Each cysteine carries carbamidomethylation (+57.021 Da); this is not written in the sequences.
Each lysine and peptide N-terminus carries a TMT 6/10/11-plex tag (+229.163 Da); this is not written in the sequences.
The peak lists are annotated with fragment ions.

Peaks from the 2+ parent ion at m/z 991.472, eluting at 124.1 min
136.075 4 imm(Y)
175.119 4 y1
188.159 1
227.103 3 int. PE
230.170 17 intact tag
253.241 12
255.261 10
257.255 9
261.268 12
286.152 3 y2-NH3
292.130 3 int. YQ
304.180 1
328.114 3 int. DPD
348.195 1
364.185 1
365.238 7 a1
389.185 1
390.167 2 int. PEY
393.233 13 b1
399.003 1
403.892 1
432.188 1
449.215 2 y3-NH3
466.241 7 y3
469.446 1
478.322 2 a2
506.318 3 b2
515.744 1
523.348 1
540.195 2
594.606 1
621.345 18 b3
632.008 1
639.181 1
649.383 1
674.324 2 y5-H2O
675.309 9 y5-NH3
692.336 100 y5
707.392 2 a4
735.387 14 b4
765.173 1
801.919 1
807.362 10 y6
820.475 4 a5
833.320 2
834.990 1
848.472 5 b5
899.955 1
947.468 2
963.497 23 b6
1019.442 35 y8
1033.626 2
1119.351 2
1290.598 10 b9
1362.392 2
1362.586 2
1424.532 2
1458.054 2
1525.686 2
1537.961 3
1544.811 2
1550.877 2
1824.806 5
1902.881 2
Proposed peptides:
1) YIDNIDPDDPEYQR (very high)
Monoisotopic mass: 1980.9268 Da | Explained intensity: 76% | Bond coverage: 10 of 13 | Protein: Adducin (MGAL_10B092214, A0A8B6HF54) | Location: 16-29 | Taxon: Mytilus galloprovincialis | Measured neutral mass: 1980.929 Da | Order not shown by the fragments: P7-D8, P10-E11, Y12-Q13

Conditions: Derived from Mytilus galloprovincialis. Recorded for this sample: run type: fraction series; material: gills; mixed conditions: control, solvent control (acetone) and TDCPP 10 µg/L at 7 and 28 days; extract: high pH reversed-phase peptide fraction; fraction: fraction 1. Enzymatic digestion was performed using trypsin. Spectra were acquired on LTQ Orbitrap Elite.